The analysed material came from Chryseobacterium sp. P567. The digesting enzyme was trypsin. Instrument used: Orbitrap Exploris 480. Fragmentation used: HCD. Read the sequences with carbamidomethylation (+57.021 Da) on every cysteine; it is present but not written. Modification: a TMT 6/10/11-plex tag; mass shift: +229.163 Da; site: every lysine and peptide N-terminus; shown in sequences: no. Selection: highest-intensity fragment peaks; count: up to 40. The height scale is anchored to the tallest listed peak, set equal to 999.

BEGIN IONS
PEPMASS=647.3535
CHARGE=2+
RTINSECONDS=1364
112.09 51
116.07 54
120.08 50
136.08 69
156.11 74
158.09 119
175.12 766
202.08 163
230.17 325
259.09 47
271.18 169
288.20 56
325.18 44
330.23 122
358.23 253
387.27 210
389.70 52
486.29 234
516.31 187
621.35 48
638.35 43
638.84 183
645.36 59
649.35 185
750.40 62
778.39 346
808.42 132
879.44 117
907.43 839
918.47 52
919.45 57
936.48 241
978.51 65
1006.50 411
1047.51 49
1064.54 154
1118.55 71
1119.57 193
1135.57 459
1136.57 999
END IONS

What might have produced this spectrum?
QQYEEVLR, 0.99

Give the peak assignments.
112.09 immonium R-NH3, 136.08 immonium Y, 158.09 y(1)-NH3, 175.12 y(1), 230.17 intact tag, 259.09 internal EE, 271.18 y(2)-NH3, 288.20 y(2), 330.23 a(1), 358.23 b(1), 387.27 y(3), 486.29 b(2), 516.31 y(4), 621.35 a(3), 638.35 prec-H2O++, 638.84 prec-NH3++, 645.36 y(5), 649.35 b(3), 750.40 a(4), 778.39 b(4), 808.42 y(6), 879.44 a(5), 907.43 b(5), 918.47 y(7)-H2O, 919.45 y(7)-NH3, 936.48 y(7), 978.51 a(6), 1006.50 b(6)